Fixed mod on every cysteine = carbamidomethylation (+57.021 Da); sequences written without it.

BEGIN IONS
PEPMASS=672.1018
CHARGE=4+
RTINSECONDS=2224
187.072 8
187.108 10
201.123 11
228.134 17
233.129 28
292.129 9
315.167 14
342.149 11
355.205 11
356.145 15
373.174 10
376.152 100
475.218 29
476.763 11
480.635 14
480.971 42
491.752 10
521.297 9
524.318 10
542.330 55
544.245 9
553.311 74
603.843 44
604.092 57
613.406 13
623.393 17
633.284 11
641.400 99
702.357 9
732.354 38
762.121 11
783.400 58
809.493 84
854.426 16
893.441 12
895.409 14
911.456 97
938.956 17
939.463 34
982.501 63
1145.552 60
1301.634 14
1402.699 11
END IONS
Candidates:
1. KVLNSVPAPYDVTGVYAGATEPTHAK: fairly high
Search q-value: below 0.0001; Source protein: LarA-like N-terminal domain-containing protein (MXAN_1529, Q1DC42); Order taken from the database: K1-S5, P7-A8, P9-V12, G14-V15, T20-E21, P22-T23, H24-K26
Peaks accounted for: {"internal-SV": 187.108, "y(2)-NH3+": 201.123, "internal-LN": 228.134, "internal-YAG": 292.129, "internal-LNS": 315.167, "y(3)+": 355.205, "internal-DVTG": 373.174, "internal-PYD": 376.152, "internal-PYDV": 475.218, "y(10)++": 491.752, "b(5)-H2O+": 524.318, "b(5)+": 542.330, "y(5)+": 553.311, "a(6)+": 613.406, "b(6)-H2O+": 623.393, "internal-PYDVTG": 633.284, "b(6)+": 641.400, "y(7)+": 783.400, "b(8)+": 809.493, "y(8)+": 854.426, "y(9)-H2O+": 893.441, "y(9)+": 911.456, "y(18)++": 938.956, "y(18)++ 13C": 939.463, "y(10)+": 982.501, "y(11)+": 1145.552, "y(13)+": 1301.634, "y(14)+": 1402.699}

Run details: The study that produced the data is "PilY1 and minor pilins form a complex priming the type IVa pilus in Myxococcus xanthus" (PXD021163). Material from Myxococcus xanthus DK 1622 was analysed. Experimental condition: strain: DK1622 derivative. The protease here was trypsin. MS instrument: Q Exactive.